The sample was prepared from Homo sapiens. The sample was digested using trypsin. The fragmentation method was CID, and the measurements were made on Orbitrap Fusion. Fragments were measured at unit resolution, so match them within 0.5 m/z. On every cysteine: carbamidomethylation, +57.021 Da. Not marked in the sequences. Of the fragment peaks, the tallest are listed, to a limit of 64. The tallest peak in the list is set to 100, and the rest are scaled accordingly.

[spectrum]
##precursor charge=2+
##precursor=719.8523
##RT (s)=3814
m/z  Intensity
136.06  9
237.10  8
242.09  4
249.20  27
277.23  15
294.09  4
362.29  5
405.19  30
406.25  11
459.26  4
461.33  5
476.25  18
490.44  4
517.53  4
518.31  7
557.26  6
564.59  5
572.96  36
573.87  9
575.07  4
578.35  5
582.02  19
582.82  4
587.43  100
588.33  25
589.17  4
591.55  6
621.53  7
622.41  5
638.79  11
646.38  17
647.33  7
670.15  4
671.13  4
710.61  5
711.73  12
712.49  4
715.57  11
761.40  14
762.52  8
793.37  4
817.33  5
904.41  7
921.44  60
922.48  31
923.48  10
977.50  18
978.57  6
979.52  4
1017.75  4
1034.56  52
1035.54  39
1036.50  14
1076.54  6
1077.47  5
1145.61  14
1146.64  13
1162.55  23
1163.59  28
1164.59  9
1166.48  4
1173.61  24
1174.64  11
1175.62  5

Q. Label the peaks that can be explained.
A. 362.29 y3 +TNK, 476.25 y4 +N, 646.38 y6 +GI, 761.40 y7 +D, 921.44 y8 +C, 461.33 y8^2, 1034.56 y9 +I, 1162.55 y10 +Q, 582.02 y10^2, 638.79 y11^2 +L, 277.23 b2 +YL, 405.19 b3 +Q, 518.31 b4 +I, 793.37 b6 +CD, 459.26 y4-NH3, 904.41 y8-NH3, 1145.61 y10-NH3, 572.96 y10-H2O^2, 249.20 a2, 490.44 a4, 406.25 b3 M+1, 647.33 y6 M+1, 762.52 y7 M+1, 922.48 y8 M+1, 1035.54 y9 M+1, 1146.64 y10-NH3 M+1

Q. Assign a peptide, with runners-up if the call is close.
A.
1. YLQICDGINTNK, very high, 99%

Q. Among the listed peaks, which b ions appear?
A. b2, b3, b4 and b6.

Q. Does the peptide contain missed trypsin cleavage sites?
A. None present.

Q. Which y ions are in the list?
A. y3, y4, y6, y7, y8, y9, y10 and y11.